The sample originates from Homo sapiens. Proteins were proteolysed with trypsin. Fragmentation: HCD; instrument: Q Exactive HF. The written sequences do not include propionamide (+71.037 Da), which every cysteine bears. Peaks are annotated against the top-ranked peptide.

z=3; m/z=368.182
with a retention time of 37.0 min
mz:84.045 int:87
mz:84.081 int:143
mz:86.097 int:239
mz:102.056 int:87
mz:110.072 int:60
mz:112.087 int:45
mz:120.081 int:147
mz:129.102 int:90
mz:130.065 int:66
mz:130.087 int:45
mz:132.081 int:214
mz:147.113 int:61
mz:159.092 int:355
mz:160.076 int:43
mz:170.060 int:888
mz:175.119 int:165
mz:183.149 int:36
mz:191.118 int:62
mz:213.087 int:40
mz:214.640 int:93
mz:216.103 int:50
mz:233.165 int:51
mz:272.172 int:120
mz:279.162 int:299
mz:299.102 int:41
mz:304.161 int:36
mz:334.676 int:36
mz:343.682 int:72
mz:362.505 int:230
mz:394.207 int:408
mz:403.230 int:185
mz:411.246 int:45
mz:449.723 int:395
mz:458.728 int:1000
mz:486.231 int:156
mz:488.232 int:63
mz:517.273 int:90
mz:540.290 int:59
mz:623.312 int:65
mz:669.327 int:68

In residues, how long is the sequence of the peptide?
It has 8 residues.

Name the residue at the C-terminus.
Arginine (R).

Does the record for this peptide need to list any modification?
No modifications to list.

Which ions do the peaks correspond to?
175.12: y1+
272.17: y2+
214.64: y3++
279.16: y4++
343.68: y5++
394.21: y6++
458.73: y7++
411.25: y3-NH3+
540.29: y4-NH3+
669.33: y5-NH3+
334.68: y5-H2O++
449.72: y7-H2O++
362.51: parent-NH3+++
84.05: imm. E-H2O
102.06: imm. E
112.09: imm. R-NH3
159.09: imm. W

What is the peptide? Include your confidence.
WETEERPR [very strong, 99%]

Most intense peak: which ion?
m/z 458.728 is identified as y7++, representing the last 7 residues (ETEERPR), charge 2+.

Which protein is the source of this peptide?
Peroxiredoxin-4 (PRDX4, Q13162), residues 38 to 45.

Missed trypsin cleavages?
Missed cleavages: none.

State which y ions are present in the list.
y1, y2, y3, y4, y5, y6 and y7.